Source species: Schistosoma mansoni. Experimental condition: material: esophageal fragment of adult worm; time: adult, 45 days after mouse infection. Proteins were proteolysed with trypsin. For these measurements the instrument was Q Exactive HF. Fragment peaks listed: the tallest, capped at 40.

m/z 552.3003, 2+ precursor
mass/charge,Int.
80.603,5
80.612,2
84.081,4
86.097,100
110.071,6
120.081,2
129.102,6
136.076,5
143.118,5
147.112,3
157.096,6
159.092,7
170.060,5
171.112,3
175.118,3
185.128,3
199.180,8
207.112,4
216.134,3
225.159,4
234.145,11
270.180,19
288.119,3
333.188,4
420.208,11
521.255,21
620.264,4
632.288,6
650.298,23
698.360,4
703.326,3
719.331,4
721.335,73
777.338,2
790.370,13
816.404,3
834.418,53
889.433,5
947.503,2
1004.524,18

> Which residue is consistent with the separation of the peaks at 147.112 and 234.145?
Subtraction gives 87.033, which matches the residue mass of serine (S) (87.032).

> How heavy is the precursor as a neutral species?
1102.586 Da, which is the difference m/z − 1.00728 multiplied by 2.

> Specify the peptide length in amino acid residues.
11 amino acid residues.

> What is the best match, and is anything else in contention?
VGIIAETGESK (very strong)

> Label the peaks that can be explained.
86.097 immonium L/I; 721.335 y7; 834.418 y8; 650.298 y6; 521.255 y5; 270.180 b3; 1004.524 y10; 420.208 y4; 234.145 y2; 129.102 a2; 157.096 b2; 632.288 y6-H2O; 143.118 int(GI-CO); 84.081 immonium K-NH3; 147.112 y1; 816.404 y8-H2O; 216.134 y2-H2O; 185.128 int(IA); 288.119 int(ETG); 703.326 y7-H2O; 171.112 int(GI); 947.503 y9

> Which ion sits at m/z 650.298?
m/z 650.298 = y6; the last 6 residues (ETGESK), charge 1+.

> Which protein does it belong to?
glutamate synthase (NADH) (A0A3Q0KL96), residues 700 to 710 (not unique: other genes encoding it, 1).

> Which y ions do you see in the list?
y1, y2, y4, y5, y6, y7, y8, y9 and y10.

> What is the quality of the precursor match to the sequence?
From the calculated m/z, 552.3008, an error of -0.9 ppm follows.